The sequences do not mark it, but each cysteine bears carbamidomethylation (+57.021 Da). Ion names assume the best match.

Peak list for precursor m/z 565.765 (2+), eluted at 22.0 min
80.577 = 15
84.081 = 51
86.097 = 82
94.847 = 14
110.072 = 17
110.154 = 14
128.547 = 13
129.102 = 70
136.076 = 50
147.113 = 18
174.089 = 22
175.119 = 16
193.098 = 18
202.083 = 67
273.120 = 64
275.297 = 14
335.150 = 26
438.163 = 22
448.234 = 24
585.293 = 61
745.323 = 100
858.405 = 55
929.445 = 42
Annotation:
mz,ion
745.323,y5
86.097,imm(L/I)
202.083,b2
273.120,b3
585.293,y4
858.405,y6
929.445,y7
335.150,y2
448.234,y3
174.089,a2
110.072,imm(H)
175.119,y1
Interpretation: NSALCHICR (99%)
Formula: C44H75N17O14S2 | Monoisotopic mass: 1129.5121 Da | Explained intensity: 66% | Protein: Saposin B-type domain-containing protein (DPMN_034941, A0A9D4M8H1) | Species: Dreissena polymorpha | Measured neutral mass: 1129.515 Da | Order taken from the database: N1-S2

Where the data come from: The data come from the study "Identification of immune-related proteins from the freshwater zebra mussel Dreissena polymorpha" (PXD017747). The sample derives from Dreissena polymorpha. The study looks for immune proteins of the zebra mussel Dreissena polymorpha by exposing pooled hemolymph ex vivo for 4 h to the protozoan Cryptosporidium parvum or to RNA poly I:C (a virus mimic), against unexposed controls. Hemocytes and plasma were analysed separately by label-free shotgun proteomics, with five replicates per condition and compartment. The digesting enzyme was trypsin. The mass spectrometer was Q Exactive HF.